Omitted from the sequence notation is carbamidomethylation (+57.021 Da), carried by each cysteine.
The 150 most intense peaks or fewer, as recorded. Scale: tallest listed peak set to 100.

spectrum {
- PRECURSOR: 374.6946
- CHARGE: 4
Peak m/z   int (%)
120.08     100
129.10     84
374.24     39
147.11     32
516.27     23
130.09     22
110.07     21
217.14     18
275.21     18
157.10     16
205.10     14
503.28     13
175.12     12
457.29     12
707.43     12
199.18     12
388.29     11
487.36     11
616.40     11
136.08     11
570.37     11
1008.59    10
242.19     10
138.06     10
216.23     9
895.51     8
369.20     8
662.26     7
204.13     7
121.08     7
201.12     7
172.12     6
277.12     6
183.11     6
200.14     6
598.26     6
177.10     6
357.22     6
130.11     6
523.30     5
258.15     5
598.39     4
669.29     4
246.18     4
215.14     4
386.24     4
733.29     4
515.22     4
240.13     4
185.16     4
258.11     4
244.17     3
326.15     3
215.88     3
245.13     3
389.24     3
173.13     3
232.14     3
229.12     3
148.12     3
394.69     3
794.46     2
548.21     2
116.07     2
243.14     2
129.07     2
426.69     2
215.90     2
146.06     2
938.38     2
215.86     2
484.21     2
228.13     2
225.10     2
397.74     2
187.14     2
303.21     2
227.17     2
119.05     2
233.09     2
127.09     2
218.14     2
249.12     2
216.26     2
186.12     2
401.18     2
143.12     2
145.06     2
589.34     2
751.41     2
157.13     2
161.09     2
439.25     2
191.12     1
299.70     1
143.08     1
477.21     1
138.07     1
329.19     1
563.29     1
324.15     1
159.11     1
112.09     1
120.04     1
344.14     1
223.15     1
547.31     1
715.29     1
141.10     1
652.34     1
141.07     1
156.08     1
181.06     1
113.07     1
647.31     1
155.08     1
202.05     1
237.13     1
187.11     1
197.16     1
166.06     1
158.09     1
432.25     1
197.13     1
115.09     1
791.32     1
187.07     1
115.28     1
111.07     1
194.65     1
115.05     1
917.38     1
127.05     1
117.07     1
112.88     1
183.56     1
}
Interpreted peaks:
112.09,Imm-R-NH3
120.08,Imm-F
121.08,Imm-F isotope
129.10,y(1)-H2O
130.09,y(1)-NH3
130.11,y(1)-H2O isotope
147.11,y(1)
148.12,y(1) isotope
155.08,b(2)-CH4SO
194.65,y(3)^2
275.21,y(2)
299.70,y(5)-H2O^2
388.29,y(3)
401.18,int(RED)
487.36,y(4)
598.39,y(5)-H2O
669.29,b(7)-CH4SO
715.29,b(7)-H2O
733.29,b(7)
Matches: {"AM[Oxidation]REDGGFEVIKK": "confident"}
Modified residues: oxidation on M2
Molecular formula: C64H106N18O21S
Calculated monoisotopic mass: 1494.7501 Da
Error: -0.5 ppm
Intensity explained: 38%
Bond coverage: 5 of 12
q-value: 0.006
Species: Brachypodium distachyon
Residues the ladder does not order: A1-G7, F8-E9

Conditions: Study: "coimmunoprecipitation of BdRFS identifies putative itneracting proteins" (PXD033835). Organism: Brachypodium distachyon. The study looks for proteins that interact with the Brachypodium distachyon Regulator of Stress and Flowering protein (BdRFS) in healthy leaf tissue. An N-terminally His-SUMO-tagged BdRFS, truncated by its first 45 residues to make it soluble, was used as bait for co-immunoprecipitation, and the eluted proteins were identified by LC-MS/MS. Sample conditions: material: leaf; health: healthy; extract: co-immunoprecipitation eluate, in-gel trypsin digest. The protein sample was treated with trypsin for digestion. Which instrument? Q Exactive HF. Note that fragments of known charge are reported as if singly charged.